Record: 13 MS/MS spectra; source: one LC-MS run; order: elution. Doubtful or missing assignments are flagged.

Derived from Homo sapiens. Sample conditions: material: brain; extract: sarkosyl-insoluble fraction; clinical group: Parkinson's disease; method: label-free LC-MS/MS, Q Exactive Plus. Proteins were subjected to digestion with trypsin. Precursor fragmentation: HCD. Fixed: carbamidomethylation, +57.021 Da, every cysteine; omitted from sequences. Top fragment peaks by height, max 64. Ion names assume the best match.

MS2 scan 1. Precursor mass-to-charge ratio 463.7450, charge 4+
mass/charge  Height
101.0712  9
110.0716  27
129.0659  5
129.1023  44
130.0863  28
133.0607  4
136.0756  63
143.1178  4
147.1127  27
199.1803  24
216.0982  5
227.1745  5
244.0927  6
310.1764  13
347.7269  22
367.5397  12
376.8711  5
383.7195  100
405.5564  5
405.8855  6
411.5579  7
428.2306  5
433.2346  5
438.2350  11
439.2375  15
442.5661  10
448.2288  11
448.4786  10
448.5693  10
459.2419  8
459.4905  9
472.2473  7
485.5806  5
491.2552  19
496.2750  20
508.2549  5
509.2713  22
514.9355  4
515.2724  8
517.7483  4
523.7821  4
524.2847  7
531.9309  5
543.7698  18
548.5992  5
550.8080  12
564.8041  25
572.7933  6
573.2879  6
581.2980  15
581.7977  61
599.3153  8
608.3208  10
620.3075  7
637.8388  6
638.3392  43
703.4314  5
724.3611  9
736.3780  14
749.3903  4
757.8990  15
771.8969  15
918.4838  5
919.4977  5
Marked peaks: 147.1127 is y1 +K, 310.1764 is y2 +Y, 438.2350 is y4 +GA, 509.2713 is y5 +A, 724.3611 is y7 +SQ, 543.7698 is y11++, 129.0659 is b2 +AG, 383.7195 is b7++, 496.2750 is b10++ +PAG, 564.8041 is b11++ +H, 376.8711 is b11+++, 608.3208 is b12++ +S, 405.8855 is b12+++, 448.5693 is b13+++ +Q, 472.2473 is b14+++ +A, 736.3780 is b15++ +G, 491.2552 is b15+++, 771.8969 is b16++ +A, 514.9355 is b16+++, 129.1023 is y1-H2O, 130.0863 is y1-NH3, 620.3075 is y6-NH3, 599.3153 is b12-H2O++, 101.0712 is a2, 459.2419 is parent-H2O++++, 459.4905 is parent-NH3++++, 216.0982 is int. SQ, 110.0716 is Imm-H, 136.0756 is Imm-Y
Putative peptide: AGLPRRDPAGHSQAGAYK (0.99)
Molecular formula: C79H126N28O24; Share of listed intensity explained: 60%; Neutral mass: 1850.951 Da

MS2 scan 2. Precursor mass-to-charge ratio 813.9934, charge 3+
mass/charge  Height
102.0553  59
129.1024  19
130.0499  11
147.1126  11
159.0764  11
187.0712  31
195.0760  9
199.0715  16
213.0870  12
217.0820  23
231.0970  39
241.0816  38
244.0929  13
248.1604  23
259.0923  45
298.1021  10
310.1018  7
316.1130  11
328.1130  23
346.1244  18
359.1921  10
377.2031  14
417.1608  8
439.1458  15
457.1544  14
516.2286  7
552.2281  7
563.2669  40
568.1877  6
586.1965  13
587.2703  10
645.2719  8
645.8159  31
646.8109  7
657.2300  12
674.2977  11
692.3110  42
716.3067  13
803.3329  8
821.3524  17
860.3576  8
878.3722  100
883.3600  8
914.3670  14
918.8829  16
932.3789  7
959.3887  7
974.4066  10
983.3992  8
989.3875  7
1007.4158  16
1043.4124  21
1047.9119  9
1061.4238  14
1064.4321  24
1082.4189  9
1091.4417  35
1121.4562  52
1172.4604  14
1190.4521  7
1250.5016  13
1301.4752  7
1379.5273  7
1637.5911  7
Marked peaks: 147.1126 is y1 +K, 248.1604 is y2 +T, 377.2031 is y3 +E, 563.2669 is y5 +GE, 692.3110 is y6 +E, 821.3524 is y7 +E, 878.3722 is y8 +G, 1007.4158 is y9 +E, 1064.4321 is y10 +G, 1121.4562 is y11 +G, 1250.5016 is y12 +E, 883.3600 is y16++, 918.8829 is y17++ +A, 983.3992 is y18++ +E, 1091.4417 is y20++ +SE, 259.0923 is b2 +EE, 346.1244 is b3 +S, 803.3329 is b7, 932.3789 is b8 +E, 1061.4238 is b9 +E, 129.1024 is y1-H2O, 359.1921 is y3-H2O, 674.2977 is y6-H2O, 860.3576 is y8-H2O, 552.2281 is y11-H2O++, 974.4066 is y18-H2O++, 241.0816 is b2-H2O, 328.1130 is b3-H2O, 457.1544 is b4-H2O, 586.1965 is b5-H2O, 657.2300 is b6-H2O, 914.3670 is b8-H2O, 1043.4124 is b9-H2O, 1172.4604 is b10-H2O, 102.0553 is a1, 231.0970 is a2, 159.0764 is int. EG-CO, 187.0712 is int. EG, 199.0715 is int. ES-H2O, 217.0820 is int. ES, 244.0929 is int. EGG, 298.1021 is int. EEG-H2O, 316.1130 is int. EEG, 417.1608 is int. SEEA, 516.2286 is int. KEEE
Putative peptide: EESEEAKEEEEGGEGEEGEETK (0.99)
Molecular formula: C95H146N24O51; Share of listed intensity explained: 84%; Organism: Homo sapiens; Neutral mass: 2438.958 Da

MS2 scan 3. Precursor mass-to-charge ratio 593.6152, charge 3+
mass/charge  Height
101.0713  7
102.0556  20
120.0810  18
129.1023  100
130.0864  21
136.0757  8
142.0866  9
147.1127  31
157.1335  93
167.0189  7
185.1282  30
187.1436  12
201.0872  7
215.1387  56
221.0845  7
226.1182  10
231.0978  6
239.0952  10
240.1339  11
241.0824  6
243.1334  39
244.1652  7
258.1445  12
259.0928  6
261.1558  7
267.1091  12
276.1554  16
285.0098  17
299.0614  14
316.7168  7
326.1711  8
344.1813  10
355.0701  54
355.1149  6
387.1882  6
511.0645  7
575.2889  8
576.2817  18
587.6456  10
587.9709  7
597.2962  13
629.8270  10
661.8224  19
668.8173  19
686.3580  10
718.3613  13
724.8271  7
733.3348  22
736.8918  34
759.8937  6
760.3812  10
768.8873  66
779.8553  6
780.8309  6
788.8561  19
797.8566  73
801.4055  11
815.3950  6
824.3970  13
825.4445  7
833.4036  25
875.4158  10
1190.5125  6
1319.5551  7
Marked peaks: 147.1127 is y1 +K, 276.1554 is y2 +E, 668.8173 is y11++, 733.3348 is y12++ +E, 797.8566 is y13++ +E, 185.1282 is b2 +AL, 129.1023 is y1-H2O, 130.0864 is y1-NH3, 258.1445 is y2-H2O, 387.1882 is y3-H2O, 724.8271 is y12-NH3++, 788.8561 is y13-H2O++, 157.1335 is a2, 101.0713 is Imm-Q, 102.0556 is Imm-E, 120.0810 is Imm-F
Putative peptide: ALEENNNFSRQAEEK (0.90)
Molecular formula: C73H115N23O29; Share of listed intensity explained: 43%; Organism: Homo sapiens; Neutral mass: 1777.824 Da

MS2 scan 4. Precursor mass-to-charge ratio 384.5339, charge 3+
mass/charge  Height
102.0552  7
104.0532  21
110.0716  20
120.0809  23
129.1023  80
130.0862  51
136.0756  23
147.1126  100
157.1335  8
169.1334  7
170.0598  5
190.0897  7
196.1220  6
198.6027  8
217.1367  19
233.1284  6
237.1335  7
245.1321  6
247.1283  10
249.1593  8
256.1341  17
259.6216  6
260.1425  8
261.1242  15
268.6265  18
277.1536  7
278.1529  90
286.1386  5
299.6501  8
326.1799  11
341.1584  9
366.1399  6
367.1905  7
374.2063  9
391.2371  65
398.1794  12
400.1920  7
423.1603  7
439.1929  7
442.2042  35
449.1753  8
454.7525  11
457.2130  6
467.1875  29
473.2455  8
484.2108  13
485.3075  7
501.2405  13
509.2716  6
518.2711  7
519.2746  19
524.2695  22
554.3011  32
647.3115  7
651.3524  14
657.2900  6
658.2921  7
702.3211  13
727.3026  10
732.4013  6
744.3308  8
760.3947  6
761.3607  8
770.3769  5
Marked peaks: 147.1126 is y1 +K, 278.1529 is y2 +M, 391.2371 is y3 +I, 196.1220 is y3++, 554.3011 is y4 +Y, 651.3524 is y5 +P, 326.1799 is y5++, 454.7525 is y7++ +RT, 519.2746 is y8++ +E, 400.1920 is b3 +NER, 501.2405 is b4 +T, 299.6501 is b5++ +P, 761.3607 is b6 +Y, 129.1023 is y1-H2O, 130.0862 is y1-NH3, 260.1425 is y2-H2O, 261.1242 is y2-NH3, 374.2063 is y3-NH3, 484.2108 is b4-NH3, 744.3308 is b6-NH3, 473.2455 is a4, 217.1367 is int. IM-CO, 245.1321 is int. IM, 249.1593 is int. YI-CO, 277.1536 is int. YI, 518.2711 is int. RTPY, 102.0552 is Imm-E, 104.0532 is Imm-M, 136.0756 is Imm-Y
Putative peptide: NERTPYIMK (0.99)
Molecular formula: C50H82N14O15S; Share of listed intensity explained: 65%; Neutral mass: 1150.580 Da

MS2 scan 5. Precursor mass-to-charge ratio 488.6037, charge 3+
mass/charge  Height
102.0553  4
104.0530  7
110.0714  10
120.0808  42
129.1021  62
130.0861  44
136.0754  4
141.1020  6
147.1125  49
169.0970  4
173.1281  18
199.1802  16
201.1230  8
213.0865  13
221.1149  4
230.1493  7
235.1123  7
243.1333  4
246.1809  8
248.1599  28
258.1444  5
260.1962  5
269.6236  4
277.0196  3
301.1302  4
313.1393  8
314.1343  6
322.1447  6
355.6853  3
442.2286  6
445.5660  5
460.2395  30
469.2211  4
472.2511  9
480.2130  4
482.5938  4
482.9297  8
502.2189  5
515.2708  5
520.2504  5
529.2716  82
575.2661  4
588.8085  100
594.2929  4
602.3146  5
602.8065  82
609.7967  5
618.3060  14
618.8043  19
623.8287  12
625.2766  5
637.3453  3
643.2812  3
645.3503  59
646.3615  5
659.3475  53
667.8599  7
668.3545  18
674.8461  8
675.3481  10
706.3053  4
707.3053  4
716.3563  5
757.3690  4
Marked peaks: 147.1125 is y1 +K, 260.1962 is y2 +L, 201.1230 is b2 +SL, 472.2511 is b8++, 529.2716 is b9++ +N, 602.8065 is b10++ +F, 659.3475 is b11++ +L, 129.1021 is y1-H2O, 130.0861 is y1-NH3, 623.8287 is y10-NH3++, 594.2929 is b10-NH3++, 173.1281 is a2, 482.5938 is parent-H2O+++, 482.9297 is parent-NH3+++, 243.1333 is int. LE, 102.0553 is Imm-E, 120.0808 is Imm-F
Putative peptide: SLERARTENFLK (0.90)
Molecular formula: C63H106N20O20; Share of listed intensity explained: 49%; Organism: Homo sapiens; Neutral mass: 1462.789 Da

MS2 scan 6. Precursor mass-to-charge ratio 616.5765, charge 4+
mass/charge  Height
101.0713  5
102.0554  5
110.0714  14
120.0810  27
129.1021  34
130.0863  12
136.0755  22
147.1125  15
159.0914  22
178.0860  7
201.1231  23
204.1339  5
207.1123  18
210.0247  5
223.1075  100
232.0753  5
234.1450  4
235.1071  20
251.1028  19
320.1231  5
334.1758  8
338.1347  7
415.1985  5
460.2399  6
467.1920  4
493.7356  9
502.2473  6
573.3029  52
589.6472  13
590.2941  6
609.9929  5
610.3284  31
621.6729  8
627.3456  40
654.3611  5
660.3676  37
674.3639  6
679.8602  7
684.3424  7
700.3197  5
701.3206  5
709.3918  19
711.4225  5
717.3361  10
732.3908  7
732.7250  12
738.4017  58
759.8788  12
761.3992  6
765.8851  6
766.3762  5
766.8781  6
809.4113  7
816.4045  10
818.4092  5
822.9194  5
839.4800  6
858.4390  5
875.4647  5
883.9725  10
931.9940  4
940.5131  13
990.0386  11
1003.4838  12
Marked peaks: 147.1125 is y1 +K, 711.4225 is y6, 839.4800 is y7 +Q, 883.9725 is y17++, 589.6472 is y17+++, 940.5131 is y18++ +L, 627.3456 is y18+++, 990.0386 is y19++ +V, 660.3676 is y19+++, 709.3918 is y20+++ +F, 738.4017 is y21+++ +S, 251.1028 is b2 +SY, 338.1347 is b3 +S, 129.1021 is y1-H2O, 130.0863 is y1-NH3, 201.1231 is y2-NH3, 875.4647 is y17-NH3++, 931.9940 is y18-NH3++, 320.1231 is b3-H2O, 467.1920 is b4-H2O, 223.1075 is a2, 207.1123 is int. SF-CO, 235.1071 is int. SF, 334.1758 is int. SFV, 101.0713 is Imm-Q, 110.0714 is Imm-H, 120.0810 is Imm-F, 136.0755 is Imm-Y
Putative peptide: SYSFVLTNRGNSAGGLQHRVTAK (0.90)
Molecular formula: C106H171N35O33; Share of listed intensity explained: 63%; Organism: Homo sapiens; Neutral mass: 2462.277 Da

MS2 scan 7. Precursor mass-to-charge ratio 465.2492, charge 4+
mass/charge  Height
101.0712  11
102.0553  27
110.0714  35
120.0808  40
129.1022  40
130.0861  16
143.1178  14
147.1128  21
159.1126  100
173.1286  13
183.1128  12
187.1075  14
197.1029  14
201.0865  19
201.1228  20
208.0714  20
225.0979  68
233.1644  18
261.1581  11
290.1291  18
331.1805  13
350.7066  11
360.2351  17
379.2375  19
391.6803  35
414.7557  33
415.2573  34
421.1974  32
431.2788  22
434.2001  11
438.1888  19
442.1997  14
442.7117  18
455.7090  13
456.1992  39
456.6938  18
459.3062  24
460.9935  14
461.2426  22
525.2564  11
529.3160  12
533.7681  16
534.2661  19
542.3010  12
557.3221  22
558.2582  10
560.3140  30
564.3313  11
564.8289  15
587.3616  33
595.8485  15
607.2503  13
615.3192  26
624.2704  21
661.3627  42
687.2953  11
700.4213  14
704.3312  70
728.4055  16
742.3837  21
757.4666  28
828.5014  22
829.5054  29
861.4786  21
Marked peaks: 147.1128 is y1 +K, 431.2788 is y3 +QR, 560.3140 is y4 +E, 661.3627 is y5 +T, 331.1805 is y5++, 861.4786 is y7 +SL, 624.2704 is b5, 442.7117 is b7++ +LF, 129.1022 is y1-H2O, 130.0861 is y1-NH3, 542.3010 is y4-H2O, 607.2503 is b5-NH3, 434.2001 is b7-NH3++, 533.7681 is b9-H2O++, 534.2661 is b9-NH3++, 460.9935 is parent-NH3++++, 415.2573 is int. LSLT, 101.0712 is Imm-Q, 102.0553 is Imm-E, 110.0714 is Imm-H, 120.0808 is Imm-F, 461.2426 is parent-NH3++++ isotope
Putative peptide: KENDHLFLSLTEQRK (0.99)
Molecular formula: C81H132N24O26; Share of listed intensity explained: 34%; Organism: Homo sapiens; Neutral mass: 1856.968 Da
Probable second peptide in the scan: SVQRGSLAEVAGLQVGRK/4 at m/z 464.52, with 187.1075 is b2, 360.2351 is y3, 459.3062 is y4, 587.3616 is y5, 615.3192 is b6, 728.4055 is b7, 757.4666 is y7, 828.5014 is y8

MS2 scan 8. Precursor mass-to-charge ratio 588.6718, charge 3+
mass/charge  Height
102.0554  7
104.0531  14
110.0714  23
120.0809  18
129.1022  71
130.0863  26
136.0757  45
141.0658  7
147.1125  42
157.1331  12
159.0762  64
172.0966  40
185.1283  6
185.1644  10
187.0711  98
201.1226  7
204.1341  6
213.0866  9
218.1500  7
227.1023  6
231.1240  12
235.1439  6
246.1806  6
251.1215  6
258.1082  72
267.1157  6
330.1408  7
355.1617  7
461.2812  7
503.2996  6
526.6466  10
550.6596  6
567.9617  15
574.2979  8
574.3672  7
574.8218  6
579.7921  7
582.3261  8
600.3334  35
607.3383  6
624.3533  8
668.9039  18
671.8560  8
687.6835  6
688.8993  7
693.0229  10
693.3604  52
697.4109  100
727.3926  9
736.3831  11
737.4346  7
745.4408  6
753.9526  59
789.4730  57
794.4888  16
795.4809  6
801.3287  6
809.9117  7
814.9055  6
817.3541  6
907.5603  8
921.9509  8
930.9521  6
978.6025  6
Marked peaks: 147.1125 is y1 +K, 246.1806 is y2 +V, 600.3334 is y5 +PEQ, 668.9039 is y11++, 697.4109 is y12++ +G, 753.9526 is y13++ +L, 789.4730 is y14++ +A, 526.6466 is y14+++, 187.0711 is b2 +DA, 258.1082 is b3 +A, 129.1022 is y1-H2O, 130.0863 is y1-NH3, 582.3261 is y5-H2O, 688.8993 is y12-NH3++, 745.4408 is y13-NH3++, 159.0762 is a2, 157.1331 is int. AL-CO, 185.1283 is int. AL, 227.1023 is int. PE, 355.1617 is int. PEQ, 102.0554 is Imm-E
Putative peptide: DAALGPIRELKPEQVK (0.90)
Molecular formula: C78H134N22O24; Share of listed intensity explained: 60%; Organism: Homo sapiens; Neutral mass: 1762.994 Da

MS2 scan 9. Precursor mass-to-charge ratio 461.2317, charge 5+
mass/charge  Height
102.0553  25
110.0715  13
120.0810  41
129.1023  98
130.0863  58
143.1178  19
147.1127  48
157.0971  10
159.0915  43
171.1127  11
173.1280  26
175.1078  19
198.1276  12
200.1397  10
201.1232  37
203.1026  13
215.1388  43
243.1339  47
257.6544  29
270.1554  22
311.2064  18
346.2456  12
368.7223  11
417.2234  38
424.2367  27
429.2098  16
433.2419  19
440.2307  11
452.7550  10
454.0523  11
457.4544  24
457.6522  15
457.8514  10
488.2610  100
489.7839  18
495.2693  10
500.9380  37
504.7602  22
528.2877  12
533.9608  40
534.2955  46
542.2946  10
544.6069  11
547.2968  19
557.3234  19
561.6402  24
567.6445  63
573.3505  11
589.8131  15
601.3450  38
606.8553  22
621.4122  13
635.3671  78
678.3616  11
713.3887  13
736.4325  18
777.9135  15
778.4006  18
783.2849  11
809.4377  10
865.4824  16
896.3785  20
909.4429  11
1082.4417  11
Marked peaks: 147.1127 is y1 +K, 346.2456 is y3 +AK, 621.4122 is y5 +FK, 311.2064 is y5++, 736.4325 is y6 +D, 368.7223 is y6++, 865.4824 is y7 +E, 433.2419 is y7++, 489.7839 is y8++ +I, 547.2968 is y9++ +D, 544.6069 is y14+++, 243.1339 is b2 +IE, 429.2098 is b3 +W, 542.2946 is b4 +L, 129.1023 is y1-H2O, 130.0863 is y1-NH3, 424.2367 is y7-H2O++, 215.1388 is a2, 102.0553 is Imm-E, 110.0715 is Imm-H, 120.0810 is Imm-F, 159.0915 is Imm-W
Putative peptide: IEWLESHQDADIEDFKAKK (0.99)
Molecular formula: C103H156N26O34; Share of listed intensity explained: 39%; Organism: Homo sapiens; Neutral mass: 2301.122 Da

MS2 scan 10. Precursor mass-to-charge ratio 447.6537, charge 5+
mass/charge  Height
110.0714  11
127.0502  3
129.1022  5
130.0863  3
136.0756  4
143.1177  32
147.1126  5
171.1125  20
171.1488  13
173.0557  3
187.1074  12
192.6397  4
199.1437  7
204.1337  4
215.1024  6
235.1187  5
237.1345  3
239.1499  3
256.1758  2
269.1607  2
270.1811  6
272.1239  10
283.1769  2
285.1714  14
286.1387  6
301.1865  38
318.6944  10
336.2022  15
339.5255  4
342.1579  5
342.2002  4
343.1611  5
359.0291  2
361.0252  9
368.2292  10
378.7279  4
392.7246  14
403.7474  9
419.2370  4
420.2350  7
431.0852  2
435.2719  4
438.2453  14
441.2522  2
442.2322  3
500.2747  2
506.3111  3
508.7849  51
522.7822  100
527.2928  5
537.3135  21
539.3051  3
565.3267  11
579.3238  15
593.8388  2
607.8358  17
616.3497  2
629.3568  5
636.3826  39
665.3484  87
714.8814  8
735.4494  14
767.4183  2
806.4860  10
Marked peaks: 147.1126 is y1 +K, 204.1337 is y2 +G, 301.1865 is y3 +P, 438.2453 is y4 +H, 537.3135 is y5 +V, 269.1607 is y5++, 636.3826 is y6 +V, 318.6944 is y6++, 735.4494 is y7 +V, 368.2292 is y7++, 806.4860 is y8 +A, 403.7474 is y8++, 539.3051 is y11++ +GDV, 256.1758 is b2 +VR, 527.2928 is b5 +GVD, 342.2002 is b6++ +R, 392.7246 is b7++ +T, 441.2522 is b8++ +P, 522.7822 is b9++ +Y, 579.3238 is b10++ +L, 607.8358 is b11++ +G, 665.3484 is b12++ +D, 714.8814 is b13++ +V, 129.1022 is y1-H2O, 130.0863 is y1-NH3, 187.1074 is y2-NH3, 283.1769 is y3-H2O, 420.2350 is y4-H2O, 239.1499 is b2-NH3, 767.4183 is b7-NH3, 143.1177 is int. LG-CO, 171.1125 is int. LG, 171.1488 is int. VV-CO, 173.0557 is int. GD, 199.1437 is int. VV, 215.1024 is int. VD, 235.1187 is int. HP, 237.1345 is int. VH, 270.1811 is int. VAV, 272.1239 is int. GVD, 286.1387 is int. LGD, 336.2022 is int. VVH, 343.1611 is int. GDVA, 435.2719 is int. VVVH, 110.0714 is Imm-H, 136.0756 is Imm-Y
Putative peptide: VRGVDRTPYLGDVAVVVHPGK (0.99)
Molecular formula: C100H164N30O28; Share of listed intensity explained: 83%; Organism: Homo sapiens; Neutral mass: 2233.232 Da

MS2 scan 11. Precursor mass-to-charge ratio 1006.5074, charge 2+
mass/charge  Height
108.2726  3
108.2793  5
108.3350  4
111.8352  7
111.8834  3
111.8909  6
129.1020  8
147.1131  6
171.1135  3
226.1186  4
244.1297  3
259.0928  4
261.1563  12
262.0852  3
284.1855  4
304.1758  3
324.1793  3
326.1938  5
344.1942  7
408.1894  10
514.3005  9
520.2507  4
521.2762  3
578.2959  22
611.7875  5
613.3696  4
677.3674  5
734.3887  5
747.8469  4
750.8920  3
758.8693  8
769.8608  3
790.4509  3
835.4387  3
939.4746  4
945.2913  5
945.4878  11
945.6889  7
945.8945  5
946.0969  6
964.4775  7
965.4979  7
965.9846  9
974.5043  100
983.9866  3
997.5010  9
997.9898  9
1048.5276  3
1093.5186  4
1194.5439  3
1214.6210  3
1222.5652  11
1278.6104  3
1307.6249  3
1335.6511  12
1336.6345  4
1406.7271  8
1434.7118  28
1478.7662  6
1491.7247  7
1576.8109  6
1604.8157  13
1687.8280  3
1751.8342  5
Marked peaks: 147.1131 is y1 +K, 261.1563 is y2 +N, 408.1894 is y3 +M[Oxidation], 521.2762 is y4 +L, 578.2959 is y5 +G, 677.3674 is y6 +V, 790.4509 is y7 +L, 1048.5276 is y9 +EE, 1278.6104 is y11 +TE, 304.1758 is b2 +FR, 520.2507 is b4 +SE, 734.3887 is b6 +TI, 835.4387 is b7 +T, 964.4775 is b8 +E, 1093.5186 is b9 +E, 1222.5652 is b10 +E, 611.7875 is b10++, 1335.6511 is b11 +L, 1434.7118 is b12 +V, 1491.7247 is b13 +G, 1604.8157 is b14 +L, 1751.8342 is b15 +M[Oxidation], 129.1020 is y1-H2O, 244.1297 is y2-NH3, 344.1942 is y3-CH4SO, 514.3005 is y5-CH4SO, 613.3696 is y6-CH4SO, 1214.6210 is y11-CH4SO, 1406.7271 is a12, 974.5043 is parent-CH4SO++, 997.5010 is parent-H2O++, 997.9898 is parent-NH3++
Putative peptide: FRSETITEEELVGLM[Oxidation]NK (0.99)
Molecular formula: C86H142N22O31S; Share of listed intensity explained: 68%; Organism: Homo sapiens; Neutral mass: 2011.000 Da

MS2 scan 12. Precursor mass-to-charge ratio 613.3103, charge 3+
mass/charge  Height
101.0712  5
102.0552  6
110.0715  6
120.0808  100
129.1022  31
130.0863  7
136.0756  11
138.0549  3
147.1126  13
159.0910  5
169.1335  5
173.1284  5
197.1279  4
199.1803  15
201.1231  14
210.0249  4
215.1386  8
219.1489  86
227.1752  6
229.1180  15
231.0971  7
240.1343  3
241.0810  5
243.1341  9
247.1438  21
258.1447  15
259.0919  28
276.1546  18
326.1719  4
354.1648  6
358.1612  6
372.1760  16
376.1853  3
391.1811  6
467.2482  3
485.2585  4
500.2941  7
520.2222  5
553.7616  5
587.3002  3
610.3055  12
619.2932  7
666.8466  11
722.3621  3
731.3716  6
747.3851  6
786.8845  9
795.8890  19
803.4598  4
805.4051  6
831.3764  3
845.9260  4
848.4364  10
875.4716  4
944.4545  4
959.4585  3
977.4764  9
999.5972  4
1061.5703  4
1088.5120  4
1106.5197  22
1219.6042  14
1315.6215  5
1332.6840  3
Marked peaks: 147.1126 is y1 +K, 875.4716 is y7, 1061.5703 is y9 +SV, 805.4051 is y13++, 229.1180 is b2 +VE, 129.1022 is y1-H2O, 130.0863 is y1-NH3, 201.1231 is a2, 101.0712 is Imm-Q, 102.0552 is Imm-E, 136.0756 is Imm-Y, 159.0910 is Imm-W
Putative peptide: VEAYQWSVSEGRWIK (0.80)
Neutral mass: 1836.909 Da

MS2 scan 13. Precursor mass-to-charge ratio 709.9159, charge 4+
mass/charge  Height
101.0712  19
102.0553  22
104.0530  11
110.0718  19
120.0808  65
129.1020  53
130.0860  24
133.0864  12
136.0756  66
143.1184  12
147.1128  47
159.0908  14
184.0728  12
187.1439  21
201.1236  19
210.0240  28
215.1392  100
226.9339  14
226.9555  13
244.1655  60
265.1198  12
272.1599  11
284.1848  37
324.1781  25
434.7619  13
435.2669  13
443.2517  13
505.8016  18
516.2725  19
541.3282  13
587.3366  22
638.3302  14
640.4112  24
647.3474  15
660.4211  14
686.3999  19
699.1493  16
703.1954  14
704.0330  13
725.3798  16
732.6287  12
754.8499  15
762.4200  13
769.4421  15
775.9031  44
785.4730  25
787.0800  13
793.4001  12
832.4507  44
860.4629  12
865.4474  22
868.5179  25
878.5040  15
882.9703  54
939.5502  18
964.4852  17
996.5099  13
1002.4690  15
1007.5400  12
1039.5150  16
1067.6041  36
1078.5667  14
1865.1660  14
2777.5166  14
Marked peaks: 147.1128 is y1 +K, 244.1655 is y2 +P, 587.3366 is y5 +TEI, 686.3999 is y6 +V, 785.4730 is y7 +V, 640.4112 is b6, 868.5179 is b8 +LD, 434.7619 is b8++, 939.5502 is b9 +A, 505.8016 is b10++ +A, 1067.6041 is b11 +G, 129.1020 is y1-H2O, 130.0860 is y1-NH3, 272.1599 is int. ASL, 102.0553 is Imm-E, 435.2669 is b8++ isotope
Putative peptide: VVRTALLDAAGVASLLTTAEVVVTEIPK (0.90)
Molecular formula: C127H222N32O40; Share of listed intensity explained: 29%; Organism: Homo sapiens; Neutral mass: 2835.634 Da